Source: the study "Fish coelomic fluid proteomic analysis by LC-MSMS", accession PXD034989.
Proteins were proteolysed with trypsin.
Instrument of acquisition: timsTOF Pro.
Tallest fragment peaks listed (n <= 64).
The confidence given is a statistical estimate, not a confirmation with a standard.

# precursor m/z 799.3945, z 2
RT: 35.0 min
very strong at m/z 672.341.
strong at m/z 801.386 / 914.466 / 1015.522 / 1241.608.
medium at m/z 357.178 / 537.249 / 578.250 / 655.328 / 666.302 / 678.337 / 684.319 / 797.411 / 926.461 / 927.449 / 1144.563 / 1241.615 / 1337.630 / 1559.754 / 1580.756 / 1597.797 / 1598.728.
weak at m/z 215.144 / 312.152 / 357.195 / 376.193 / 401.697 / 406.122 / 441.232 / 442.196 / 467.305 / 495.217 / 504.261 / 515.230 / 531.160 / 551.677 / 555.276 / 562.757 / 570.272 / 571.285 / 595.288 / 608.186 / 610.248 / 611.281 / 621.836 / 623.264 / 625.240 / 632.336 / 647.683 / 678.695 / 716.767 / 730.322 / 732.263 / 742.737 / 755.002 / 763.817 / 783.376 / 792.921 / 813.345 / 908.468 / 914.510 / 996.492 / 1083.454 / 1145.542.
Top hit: IENPETLEPAQGSGR
Posterior probability: 0.99
Molecular formula: C66H108N20O26
Monoisotopic mass: 1596.7744 Da
Intensity explained: 58%
Cleavages seen: 9 of 14
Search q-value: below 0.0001
Protein match: Coagulation factor X-like (prozb, A0A8C9ZCM0)
Observed mass: 1596.774 Da
Fragment annotation:
y4: 376.193
y5: 504.261
y7: 672.341
y8: 801.386
y9: 914.466
y10: 1015.522
y11: 1144.563
y12: 1241.615
y13++: 678.337
b3: 357.178
b6: 684.319
b7: 797.411
b8: 926.461
y7-NH3: 655.328
y8-H2O: 783.376
y13-H2O: 1337.630
b6-H2O: 666.302
parent: 1597.797
internal NPET: 442.196